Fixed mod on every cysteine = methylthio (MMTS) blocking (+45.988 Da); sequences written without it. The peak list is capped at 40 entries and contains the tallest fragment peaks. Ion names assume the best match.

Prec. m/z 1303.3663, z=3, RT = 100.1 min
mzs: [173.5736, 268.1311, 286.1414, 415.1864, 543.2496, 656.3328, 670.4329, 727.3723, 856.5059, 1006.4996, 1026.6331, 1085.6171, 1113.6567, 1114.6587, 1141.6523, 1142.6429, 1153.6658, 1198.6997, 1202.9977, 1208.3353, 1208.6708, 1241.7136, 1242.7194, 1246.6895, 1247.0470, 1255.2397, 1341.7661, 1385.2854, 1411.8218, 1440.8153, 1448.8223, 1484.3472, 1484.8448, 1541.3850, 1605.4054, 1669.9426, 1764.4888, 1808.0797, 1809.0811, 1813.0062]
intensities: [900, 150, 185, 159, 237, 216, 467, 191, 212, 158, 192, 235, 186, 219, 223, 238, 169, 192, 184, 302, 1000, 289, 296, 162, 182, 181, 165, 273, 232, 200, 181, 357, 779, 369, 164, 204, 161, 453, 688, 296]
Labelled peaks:
mz,ion
268.1311,b3-H2O
286.1414,b3
670.4329,y6
856.5059,y7
1026.6331,y9
1113.6567,y10
1114.6587,y10 iso1
1141.6523,y21(2+)
1208.3353,y33(3+)
1208.6708,y33(3+) iso1
1241.7136,y11
1242.7194,y11 iso1
1411.8218,y13
1448.8223,y26(2+)
1484.3472,y27(2+)
1484.8448,y27(2+) iso1
1808.0797,y17
1809.0811,y17 iso1
Peptide: GDIPSTEQLAQEMLIISHHPSLVAVQSGLWPALLTR
Estimated confidence: 60%
Could also be: something else - 40%
Observed mass: 3907.077 Da

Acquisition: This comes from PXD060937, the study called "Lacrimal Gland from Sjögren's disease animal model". Source organism: Mus musculus. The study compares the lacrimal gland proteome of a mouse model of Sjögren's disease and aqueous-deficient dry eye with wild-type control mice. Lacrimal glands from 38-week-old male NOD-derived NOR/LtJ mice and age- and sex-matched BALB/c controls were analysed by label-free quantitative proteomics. Recorded for this sample: material: lacrimal gland; strain: NOR/LtJ (NOD-derived); health: Sjögren's disease model (dry eye); time: 38 weeks of age; extract: urea lysate, S-Trap tryptic digest. The peptides result from digestion with trypsin. Spectra from Orbitrap Fusion ETD, fragmentation method HCD.